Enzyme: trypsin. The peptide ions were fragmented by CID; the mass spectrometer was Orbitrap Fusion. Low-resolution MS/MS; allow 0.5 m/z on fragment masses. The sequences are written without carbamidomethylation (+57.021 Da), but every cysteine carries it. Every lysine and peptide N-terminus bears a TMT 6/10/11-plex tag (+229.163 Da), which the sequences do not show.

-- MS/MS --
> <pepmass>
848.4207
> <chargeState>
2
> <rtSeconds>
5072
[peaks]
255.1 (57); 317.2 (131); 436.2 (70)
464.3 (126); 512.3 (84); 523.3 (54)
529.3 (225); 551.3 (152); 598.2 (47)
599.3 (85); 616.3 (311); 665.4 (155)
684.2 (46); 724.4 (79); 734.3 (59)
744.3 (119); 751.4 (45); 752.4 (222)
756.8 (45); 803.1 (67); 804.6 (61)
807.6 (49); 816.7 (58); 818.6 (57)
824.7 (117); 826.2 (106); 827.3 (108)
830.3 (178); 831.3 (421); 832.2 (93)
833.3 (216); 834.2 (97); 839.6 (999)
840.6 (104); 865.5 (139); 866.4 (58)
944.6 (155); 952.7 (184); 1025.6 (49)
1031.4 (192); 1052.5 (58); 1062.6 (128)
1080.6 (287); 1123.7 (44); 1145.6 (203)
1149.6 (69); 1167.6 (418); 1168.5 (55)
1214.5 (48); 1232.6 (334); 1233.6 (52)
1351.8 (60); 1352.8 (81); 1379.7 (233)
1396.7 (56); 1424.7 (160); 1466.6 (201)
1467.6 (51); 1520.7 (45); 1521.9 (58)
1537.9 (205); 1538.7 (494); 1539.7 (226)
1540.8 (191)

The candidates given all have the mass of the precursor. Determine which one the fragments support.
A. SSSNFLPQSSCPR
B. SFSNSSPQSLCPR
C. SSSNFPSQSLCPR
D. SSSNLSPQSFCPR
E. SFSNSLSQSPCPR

E; SFSNSLSQSPCPR. Per candidate, the matched b and y ions number 9 for A, 13 for B, 6 for C, 4 for D and 20 for E.

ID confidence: confident
Identified fragments: precursor-H2O++ 839.6 | y7 831.3 | b9 1167.6 | y11 1232.6 | y5 616.3 | b8 1080.6 | y12 1379.7 | y4 529.3 | b5 752.4 | y10 1145.6 | y9 1031.4 | b7 952.7 | b11 1424.7 | y8 944.6 | b4 665.4 | b3 551.3 | b6 865.5 | b1 317.2 | b8-H2O 1062.6 | b2 464.3 | y6 744.3 | y7 isotope 832.2 | y5-NH3 599.3 | y4-NH3 512.3 | a5 724.4 | a2 436.2 | b9-H2O 1149.6 | b5-H2O 734.3 | a8 1052.5 | b12 1521.9 | b6 isotope 866.4 | y2-NH3 255.1 | a11 1396.7 | b9 isotope 1168.5 | a3 523.3 | y11 isotope 1233.6 | y11-H2O 1214.5 | y5-H2O 598.2